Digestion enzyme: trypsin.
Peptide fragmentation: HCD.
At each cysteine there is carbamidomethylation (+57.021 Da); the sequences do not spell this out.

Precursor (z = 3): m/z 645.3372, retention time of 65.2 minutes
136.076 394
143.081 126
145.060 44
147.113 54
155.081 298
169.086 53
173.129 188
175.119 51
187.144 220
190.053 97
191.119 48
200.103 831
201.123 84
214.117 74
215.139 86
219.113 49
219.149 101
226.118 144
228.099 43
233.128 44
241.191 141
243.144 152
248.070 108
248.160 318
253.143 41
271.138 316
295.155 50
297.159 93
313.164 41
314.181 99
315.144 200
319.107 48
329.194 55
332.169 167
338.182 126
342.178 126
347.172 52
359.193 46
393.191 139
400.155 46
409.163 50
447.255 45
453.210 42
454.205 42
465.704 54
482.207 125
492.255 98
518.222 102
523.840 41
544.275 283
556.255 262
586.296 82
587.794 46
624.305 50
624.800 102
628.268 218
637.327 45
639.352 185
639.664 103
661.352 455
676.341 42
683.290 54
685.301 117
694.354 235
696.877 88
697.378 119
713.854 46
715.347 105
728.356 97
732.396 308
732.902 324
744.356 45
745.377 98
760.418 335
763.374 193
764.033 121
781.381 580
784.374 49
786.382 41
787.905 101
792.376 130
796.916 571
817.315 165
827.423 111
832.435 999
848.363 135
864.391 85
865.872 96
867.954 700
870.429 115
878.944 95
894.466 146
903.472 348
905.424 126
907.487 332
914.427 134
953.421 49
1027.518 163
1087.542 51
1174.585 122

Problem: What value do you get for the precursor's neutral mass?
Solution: 1932.990 Da. Working: subtract the proton mass 1.00728 from the m/z, then multiply by 3.

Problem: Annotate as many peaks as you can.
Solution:
147.113 y1 +K
248.160 y2 +T
661.352 y6
760.418 y7 +V
907.487 y8 +F
696.877 y12++
732.396 y13++ +A
796.916 y14++ +E
832.435 y15++ +A
867.954 y16++ +A
903.472 y17++ +A
200.103 b3 +GAA
271.138 b4 +A
342.178 b5 +A
914.427 b10
1027.518 b11 +L
1174.585 b12 +F
587.794 b12++
637.327 b13++ +V
359.193 y3-H2O
787.905 y14-H2O++
453.210 b6-H2O
713.854 b15-H2O++
243.144 a4
314.181 a5
639.664 parent-NH3+++
143.081 AA internal
187.144 TL-CO internal
214.117 AAA internal
215.139 TL internal
697.378 y12++ isotope
732.902 y13++ isotope

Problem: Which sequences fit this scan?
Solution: GAAAAEADRTLFVGNLETK
Reliability: 99%